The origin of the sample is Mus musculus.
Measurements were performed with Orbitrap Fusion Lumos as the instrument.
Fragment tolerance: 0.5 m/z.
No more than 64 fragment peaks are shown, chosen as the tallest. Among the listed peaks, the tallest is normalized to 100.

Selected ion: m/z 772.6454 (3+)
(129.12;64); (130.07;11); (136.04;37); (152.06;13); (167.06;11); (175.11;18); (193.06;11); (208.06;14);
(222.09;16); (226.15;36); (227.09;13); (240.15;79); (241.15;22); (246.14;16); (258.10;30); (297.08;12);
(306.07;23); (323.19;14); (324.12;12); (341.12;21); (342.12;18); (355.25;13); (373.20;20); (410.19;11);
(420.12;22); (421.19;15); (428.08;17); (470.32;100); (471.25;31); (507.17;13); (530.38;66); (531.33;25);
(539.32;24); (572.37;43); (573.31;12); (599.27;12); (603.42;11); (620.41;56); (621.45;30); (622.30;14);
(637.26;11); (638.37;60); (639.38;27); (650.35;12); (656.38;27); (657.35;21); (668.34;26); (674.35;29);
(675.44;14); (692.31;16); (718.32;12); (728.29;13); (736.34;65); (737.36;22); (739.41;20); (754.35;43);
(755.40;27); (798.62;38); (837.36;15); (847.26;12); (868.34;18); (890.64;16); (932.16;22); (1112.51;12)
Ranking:
#1 EKT[Phospho]PSPKEEDEEAES[Phospho]PPEK - moderate, 70%
#2 EKTPS[Phospho]PKEEDEEAES[Phospho]PPEK - very weak, 25%
These differ only in where the modification sits.
Protein match: Nuclear ubiquitous casein and cyclin-dependent kinase substrate 1 (Nucks1, Q80XU3)
Location: 200-218
Observed mass: 2314.914 Da
Peak labels for the first candidate:
y3	373.20
y4	470.32
y5	637.26
y7	837.36
y14++	847.26
b2	258.10
y1-H2O	129.12
y3-H2O	355.25
y6-H3PO4	668.34
y7-H3PO4	739.41
y8-H3PO4	868.34
y10-H3PO4	1112.51
b2-H2O	240.15
b3-H3PO4	341.12
a6	692.31
y5-H3PO4 or y9-H2O++	539.32
y13++ or y14-H3PO4++	798.62
y16-H3PO4++ or y15++	890.64
y4 13C	471.25